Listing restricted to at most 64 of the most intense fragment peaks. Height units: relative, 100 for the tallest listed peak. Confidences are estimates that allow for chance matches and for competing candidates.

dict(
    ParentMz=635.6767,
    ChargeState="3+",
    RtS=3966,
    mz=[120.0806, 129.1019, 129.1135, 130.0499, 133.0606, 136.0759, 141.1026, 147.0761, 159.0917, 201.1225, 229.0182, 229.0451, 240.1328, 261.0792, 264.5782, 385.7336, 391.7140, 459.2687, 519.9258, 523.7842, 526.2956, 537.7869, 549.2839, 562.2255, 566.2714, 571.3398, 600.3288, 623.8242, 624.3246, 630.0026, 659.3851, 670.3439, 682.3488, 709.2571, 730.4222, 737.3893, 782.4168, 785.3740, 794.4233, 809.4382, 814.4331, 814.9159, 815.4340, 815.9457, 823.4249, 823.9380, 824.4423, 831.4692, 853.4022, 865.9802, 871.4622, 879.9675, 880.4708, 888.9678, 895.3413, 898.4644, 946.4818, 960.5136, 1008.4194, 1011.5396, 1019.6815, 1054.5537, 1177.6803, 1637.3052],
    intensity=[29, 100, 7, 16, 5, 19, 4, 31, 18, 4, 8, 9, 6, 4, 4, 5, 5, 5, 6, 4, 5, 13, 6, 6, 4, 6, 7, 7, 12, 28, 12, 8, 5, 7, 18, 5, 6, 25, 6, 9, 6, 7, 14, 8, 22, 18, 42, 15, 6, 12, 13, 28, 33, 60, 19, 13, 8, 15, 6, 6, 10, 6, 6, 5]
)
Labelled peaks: 147.0761 y(1) +Q | 659.3851 y(6) | 730.4222 y(7) +A | 831.4692 y(8) +T | 960.5136 y(9) +E | 824.4423 y(15)(2+) | 888.9678 y(16)(2+) +E | 537.7869 b(9)(2+) | 623.8242 b(11)(2+) +TA | 823.4249 b(15)(2+) | 879.9675 b(16)(2+) +L | 130.0499 y(1)-NH3 | 814.4331 y(8)-NH3 | 737.3893 y(13)-H2O(2+) | 815.4340 y(15)-H2O(2+) | 240.1328 b(2)-H2O | 682.3488 b(6)-NH3 | 814.9159 b(15)-NH3(2+) | 871.4622 b(16)-NH3(2+) | 630.0026 prec-NH3(3+) | 120.0806 imm. F | 129.1135 imm. R | 880.4708 b(16)(2+) iso1
Rank 1: KEGVREVFETATRAALQ
Conf.: 0.99
Modified residues: none | Elemental formula: C82H137N25O27 | Calculated monoisotopic mass: 1904.0116 Da | Precursor error: -1.7 ppm | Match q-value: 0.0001 | Species: Homo sapiens
Likely interfering peptide: KIAENNDLLWM(+15.99)DYHQ/3 at m/z 635.96, with 562.2255 y(4) | 709.2571 y(5) | 895.3413 y(6) | 898.4644 b(8) | 1008.4194 y(7)

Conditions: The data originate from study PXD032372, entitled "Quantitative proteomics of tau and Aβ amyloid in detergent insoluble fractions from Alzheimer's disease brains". Organism: Homo sapiens. Sample details: material: frontal cortex; clinical group: Alzheimer's disease. Proteolysis was carried out with Lys-N. MS instrument: Orbitrap Eclipse | fragmentation: HCD.